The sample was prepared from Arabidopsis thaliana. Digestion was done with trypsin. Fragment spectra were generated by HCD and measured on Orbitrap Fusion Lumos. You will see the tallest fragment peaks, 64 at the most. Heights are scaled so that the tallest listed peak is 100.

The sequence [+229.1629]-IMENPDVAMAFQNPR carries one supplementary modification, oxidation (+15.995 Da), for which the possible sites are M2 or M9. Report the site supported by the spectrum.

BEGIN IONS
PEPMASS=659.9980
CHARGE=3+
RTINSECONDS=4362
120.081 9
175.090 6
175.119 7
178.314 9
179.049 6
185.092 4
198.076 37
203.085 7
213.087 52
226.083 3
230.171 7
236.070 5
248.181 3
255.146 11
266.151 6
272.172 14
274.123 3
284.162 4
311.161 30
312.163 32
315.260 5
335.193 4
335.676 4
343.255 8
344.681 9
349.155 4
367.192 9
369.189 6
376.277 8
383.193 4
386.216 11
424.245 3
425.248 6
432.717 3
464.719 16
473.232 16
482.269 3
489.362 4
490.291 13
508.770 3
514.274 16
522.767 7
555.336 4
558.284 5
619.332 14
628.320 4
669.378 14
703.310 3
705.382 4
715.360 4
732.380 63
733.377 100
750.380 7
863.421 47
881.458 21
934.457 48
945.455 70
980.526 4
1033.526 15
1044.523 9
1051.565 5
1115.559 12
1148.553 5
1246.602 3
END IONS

Modification site M2, peptide [+229.1629]-IM[+15.9949]ENPDVAMAFQNPR. The fragment evidence, b4 at 733.377, y8 at 934.457 and b6 at 945.455, agrees with M2 but not with M9.

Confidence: 99%
Labelled peaks: 175.119 is y1; 272.172 is y2; 386.216 is y3; 514.274 is y4; 732.380 is y6; 863.421 is y7; 934.457 is y8; 1033.526 is y9; 1148.553 is y10; 343.255 is b1; 490.291 is b2; 619.332 is b3; 733.377 is b4; 945.455 is b6; 1044.523 is b7; 1115.559 is b8; 1246.602 is b9; 255.146 is y2-NH3; 369.189 is y3-NH3; 555.336 is b3-CH4SO; 669.378 is b4-CH4SO; 715.360 is b4-H2O; 881.458 is b6-CH4SO; 980.526 is b7-CH4SO; 1051.565 is b8-CH4SO; 315.260 is a1; 705.382 is a4; 175.090 is int AM-CO; 185.092 is int PD-CO; 203.085 is int AM; 213.087 is int PD; 274.123 is int AMA; 383.193 is int PDVA; 120.081 is imm(F); 230.171 is cleaved tag